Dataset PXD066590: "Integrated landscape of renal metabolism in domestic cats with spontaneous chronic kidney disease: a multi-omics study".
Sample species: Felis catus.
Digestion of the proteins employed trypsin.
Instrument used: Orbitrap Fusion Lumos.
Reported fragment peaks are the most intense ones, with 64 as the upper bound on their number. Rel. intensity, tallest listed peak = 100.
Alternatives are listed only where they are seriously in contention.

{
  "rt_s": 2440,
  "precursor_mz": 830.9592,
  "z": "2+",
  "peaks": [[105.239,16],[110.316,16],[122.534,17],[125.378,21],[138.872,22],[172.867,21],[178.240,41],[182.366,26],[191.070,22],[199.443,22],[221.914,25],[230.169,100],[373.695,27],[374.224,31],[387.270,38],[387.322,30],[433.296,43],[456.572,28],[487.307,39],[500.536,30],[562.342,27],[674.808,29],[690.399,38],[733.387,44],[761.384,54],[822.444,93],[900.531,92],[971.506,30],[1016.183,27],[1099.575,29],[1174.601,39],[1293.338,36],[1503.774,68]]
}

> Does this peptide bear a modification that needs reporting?
Yes. Modification list: a TMT 6/10/11-plex tag on the N-terminus, carbamidomethylation on C5, deamidation on Q9 and a TMT 6/10/11-plex tag on K11.

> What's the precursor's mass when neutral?
1659.904 Da, from (m/z − 1.00728) × 2.

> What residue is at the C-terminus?
Lysine [K].

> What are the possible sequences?
(tmt)-SGINC(cam)PIQQ(deam)GK(tmt) (confidence 0.99)

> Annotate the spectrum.
whole tag	230.169
b2	374.224
y2	433.296
b3	487.307
y3	562.342
y4	690.399
a5	733.387
b5	761.384
parent-NH3^2+	822.444
y6	900.531
b7	971.506
b8	1099.575
y8	1174.601